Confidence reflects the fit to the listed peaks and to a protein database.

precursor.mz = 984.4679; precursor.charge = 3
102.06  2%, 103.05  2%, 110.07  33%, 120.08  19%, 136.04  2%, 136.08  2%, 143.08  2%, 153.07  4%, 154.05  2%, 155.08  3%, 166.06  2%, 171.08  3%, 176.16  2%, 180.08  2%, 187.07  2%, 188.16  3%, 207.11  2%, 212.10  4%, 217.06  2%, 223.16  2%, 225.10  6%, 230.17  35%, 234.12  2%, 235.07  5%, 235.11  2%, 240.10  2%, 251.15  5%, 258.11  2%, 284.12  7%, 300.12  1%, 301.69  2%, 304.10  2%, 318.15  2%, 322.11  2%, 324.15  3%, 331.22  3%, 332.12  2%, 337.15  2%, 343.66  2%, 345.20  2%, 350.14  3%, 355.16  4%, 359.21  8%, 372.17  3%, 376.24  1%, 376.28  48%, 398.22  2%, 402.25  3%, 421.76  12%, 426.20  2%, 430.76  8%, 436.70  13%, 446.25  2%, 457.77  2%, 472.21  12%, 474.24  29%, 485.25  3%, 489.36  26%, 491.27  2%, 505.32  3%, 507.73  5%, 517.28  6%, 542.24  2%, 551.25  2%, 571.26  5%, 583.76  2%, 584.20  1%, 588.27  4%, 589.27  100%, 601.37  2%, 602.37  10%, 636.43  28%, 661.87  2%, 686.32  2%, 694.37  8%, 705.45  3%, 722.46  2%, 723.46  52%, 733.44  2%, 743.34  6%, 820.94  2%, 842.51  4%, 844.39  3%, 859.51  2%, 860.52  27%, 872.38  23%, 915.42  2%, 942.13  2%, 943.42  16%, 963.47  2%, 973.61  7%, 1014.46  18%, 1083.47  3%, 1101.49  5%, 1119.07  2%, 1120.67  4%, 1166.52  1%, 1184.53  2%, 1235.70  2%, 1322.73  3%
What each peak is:
ion	m/z
imm(E)	102.06
imm(H)	110.07
imm(F)	120.08
internal-AA	143.08
internal-PG	155.08
internal-GE	187.07
internal-FS-CO	207.11
internal-SM[+15.9949]-H2O	217.06
internal-LH-CO	223.16
internal-HS	225.10
cleaved tag	230.17
internal-SM[+15.9949]	235.07
internal-FS	235.11
internal-GEA-H2O	240.10
internal-LH	251.15
internal-GEA	258.11
internal-PGE	284.12
internal-SM[+15.9949]S-H2O	304.10
internal-SM[+15.9949]S	322.11
a1	331.22
internal-FSD-H2O	332.12
internal-FSD	350.14
internal-PGEA	355.16
b1	359.21
y1	376.28
internal-FLH	398.22
y5-H2O^2	421.76
internal-PGEAA	426.20
y5^2	430.76
a2	446.25
b2	474.24
internal-FLHS	485.25
y2	489.36
b3-H2O	571.26
b3	589.27
y3	636.43
y9^2	661.87
b4	686.32
y4-H2O	705.45
y4	723.46
b5	743.34
y5-H2O	842.51
a6	844.39
y5	860.52
b6	872.38
a7	915.42
b7	943.42
y6	973.61
b8	1014.46
b9-H2O	1083.47
b9	1101.49
y7	1120.67
b10-CH4SO	1184.53
y8	1235.70
y9	1322.73
Proposed sequence: [+229.1629]-EDDPGEAASM[+15.9949]SM[+15.9949]FSDFLHSFLK[+229.1629]
Reliability: 0.99
Modifications: a TMT 6/10/11-plex tag on the N-terminus, oxidation on M10, oxidation on M12 and a TMT 6/10/11-plex tag on K22; Elemental formula: C124[13C]8H197N27[15N]2O43S2; Theoretical neutral mass: 2950.3771 Da; Matched intensity: 82%; Cleavages seen: 18 of 21; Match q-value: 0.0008; Protein: Nuclear pore complex protein Nup107 (Nup107, Q8BH74)

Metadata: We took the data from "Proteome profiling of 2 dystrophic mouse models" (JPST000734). Sample organism: Mus musculus. The sample: strain: C57BL/6 background; material: tibialis anterior muscle; health: mixed: healthy and Duchenne muscular dystrophy models; multiplexed genotypes: wild type, mdx, mdx52 (3 mice each); fraction: IEF fraction 18. The proteins were cleaved with trypsin. Spectra were recorded on Q Exactive using HCD fragmentation.